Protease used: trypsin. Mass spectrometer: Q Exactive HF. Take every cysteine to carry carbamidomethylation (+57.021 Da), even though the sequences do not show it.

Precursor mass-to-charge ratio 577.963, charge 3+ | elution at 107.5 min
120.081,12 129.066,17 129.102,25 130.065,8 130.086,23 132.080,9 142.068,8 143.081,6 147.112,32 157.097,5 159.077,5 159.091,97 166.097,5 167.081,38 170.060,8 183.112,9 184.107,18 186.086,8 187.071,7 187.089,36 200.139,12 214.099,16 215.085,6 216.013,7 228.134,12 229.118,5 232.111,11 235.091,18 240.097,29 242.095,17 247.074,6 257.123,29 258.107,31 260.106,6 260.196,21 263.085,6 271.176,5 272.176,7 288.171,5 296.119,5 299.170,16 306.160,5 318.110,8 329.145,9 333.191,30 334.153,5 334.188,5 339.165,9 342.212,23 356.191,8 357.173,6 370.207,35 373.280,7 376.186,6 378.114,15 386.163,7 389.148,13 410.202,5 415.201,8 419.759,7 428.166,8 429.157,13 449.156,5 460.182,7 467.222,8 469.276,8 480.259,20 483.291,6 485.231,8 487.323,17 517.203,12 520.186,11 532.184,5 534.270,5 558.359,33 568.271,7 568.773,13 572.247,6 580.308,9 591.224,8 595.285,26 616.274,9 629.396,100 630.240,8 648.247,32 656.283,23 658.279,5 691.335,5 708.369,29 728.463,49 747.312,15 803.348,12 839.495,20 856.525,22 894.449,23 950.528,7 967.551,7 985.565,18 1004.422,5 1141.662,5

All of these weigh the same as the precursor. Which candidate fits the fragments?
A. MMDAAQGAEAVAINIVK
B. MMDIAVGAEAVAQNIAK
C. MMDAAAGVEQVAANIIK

It's C: MMDAAAGVEQVAANIIK. Matched b and y fragment ions: 6 for A, 3 for B and 17 for C.

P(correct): 99%
Ion assignments:
147.112	y1
260.196	y2
373.280	y3
487.323	y4
558.359	y5
629.396	y6
728.463	y7
856.525	y8
985.565	y9
1141.662	y11
263.085	b2
378.114	b3
520.186	b5
591.224	b6
648.247	b7
747.312	b8
1004.422	b10
129.102	y1-H2O
130.086	y1-NH3
839.495	y8-NH3
967.551	y9-H2O
630.240	b7-H2O
235.091	a2
228.134	int(AGV)
257.123	int(AAN)
258.107	int(DAA)
299.170	int(QVA)
318.110	int(MDA)
329.145	int(DAAA)
339.165	int(VEQ-H2O)
356.191	int(VAAN)
357.173	int(VEQ)
370.207	int(QVAA)
389.148	int(MDAA)